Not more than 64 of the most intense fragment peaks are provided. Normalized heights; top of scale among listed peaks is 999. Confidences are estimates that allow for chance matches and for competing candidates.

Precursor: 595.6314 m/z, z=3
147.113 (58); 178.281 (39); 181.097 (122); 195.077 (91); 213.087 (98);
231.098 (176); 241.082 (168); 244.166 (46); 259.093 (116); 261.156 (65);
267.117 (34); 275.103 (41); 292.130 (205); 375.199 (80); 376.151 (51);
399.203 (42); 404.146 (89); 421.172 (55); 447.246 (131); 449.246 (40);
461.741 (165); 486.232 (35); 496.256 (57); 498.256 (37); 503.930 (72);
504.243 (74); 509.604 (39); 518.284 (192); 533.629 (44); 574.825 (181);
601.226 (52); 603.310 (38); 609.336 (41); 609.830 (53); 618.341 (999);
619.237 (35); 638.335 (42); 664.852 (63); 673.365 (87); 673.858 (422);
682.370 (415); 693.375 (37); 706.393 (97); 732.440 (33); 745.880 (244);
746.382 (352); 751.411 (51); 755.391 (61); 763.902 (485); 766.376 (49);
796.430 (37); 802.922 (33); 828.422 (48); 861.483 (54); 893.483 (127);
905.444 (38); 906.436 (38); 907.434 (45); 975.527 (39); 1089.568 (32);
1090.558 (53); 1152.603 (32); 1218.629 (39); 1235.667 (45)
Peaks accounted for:
y1 +K	147.11
y2 +N	261.16
y3 +N	375.20
y4 +E	504.24
y5 +V	603.31
y6 +Y	766.38
y7²⁺ +R	461.74
y8²⁺ +I	518.28
y9²⁺ +L	574.83
y10 +S	1235.67
y10²⁺	618.34
y11²⁺ +Q	682.37
y12²⁺ +Y	763.90
y12³⁺	509.60
y13²⁺ +E	828.42
b2 +EE	259.09
y4-H2O	486.23
y7-NH3	905.44
y10-H2O²⁺	609.34
y10-NH3²⁺	609.83
y11-H2O²⁺	673.37
y11-NH3²⁺	673.86
y12-NH3²⁺	755.39
b2-H2O	241.08
b3-H2O	404.15
b5-H2O	619.24
a2	231.10
internal YQ	292.13
internal EYQ	421.17
Candidates, best first: {"EEYQSLIRYVENNK": "99%"}
Calculated mass: 1783.8741 Da | Mass error: -1.0 ppm | Cleavages seen: 13 of 13 | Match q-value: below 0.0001 | Measured neutral mass: 1783.872 Da

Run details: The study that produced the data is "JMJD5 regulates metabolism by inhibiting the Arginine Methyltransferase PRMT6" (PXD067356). The study's record names Homo sapiens and Mus musculus. Experimental condition: genotype: JMJD5 wild type. The enzyme used for digestion was trypsin. Recorded with HCD fragmentation (instrument: Orbitrap Fusion Lumos).